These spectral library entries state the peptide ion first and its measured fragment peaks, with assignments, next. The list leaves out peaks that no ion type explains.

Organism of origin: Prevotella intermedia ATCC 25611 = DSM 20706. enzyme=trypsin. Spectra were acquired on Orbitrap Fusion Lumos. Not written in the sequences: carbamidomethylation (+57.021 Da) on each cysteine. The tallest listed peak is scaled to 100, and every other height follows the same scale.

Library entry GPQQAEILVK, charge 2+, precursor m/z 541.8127
-----
84.044	24 [E-H2O immonium]
84.080	32 [K-NH3 immonium]
86.096	22 [L/I immonium]
101.071	76 [Q immonium]
102.055	9 [E immonium]
127.086	100 [a2]
129.102	68 [y1-H2O]
130.086	29 [y1-NH3]
147.113	74 [y1]
155.081	73 [b2]
226.119	17 [int(PQ)]
246.181	40 [y2]
255.145	8 [a3]
265.130	8 [b3-H2O]
283.140	31 [b3]
314.171	12 [int(AEI)]
354.177	13 [int(PQQ)]
359.265	41 [y3]
394.172	10 [b4-NH3]
411.198	16 [b4]
427.255	14 [int(AEIL)]
442.230	10 [int(QAEI)]
455.771	20 [y8-H2O²⁺]
465.210	6 [b5-NH3]
472.349	25 [y4]
482.236	6 [b5]
504.790	17 [y9-NH3²⁺]
513.303	41 [y9²⁺]
533.302	6 [prec-NH3²⁺]
601.391	33 [y5]
611.277	7 [b6]
667.342	6 [int(PQQAEI)]
672.428	89 [y6]
724.360	13 [b7]
782.473	11 [y7-H2O]
783.462	32 [y7-NH3]
800.486	82 [y7]
837.442	7 [b8]
910.532	7 [y8-H2O]
911.518	44 [y8-NH3]
928.544	45 [y8]
-----
How sure: 99%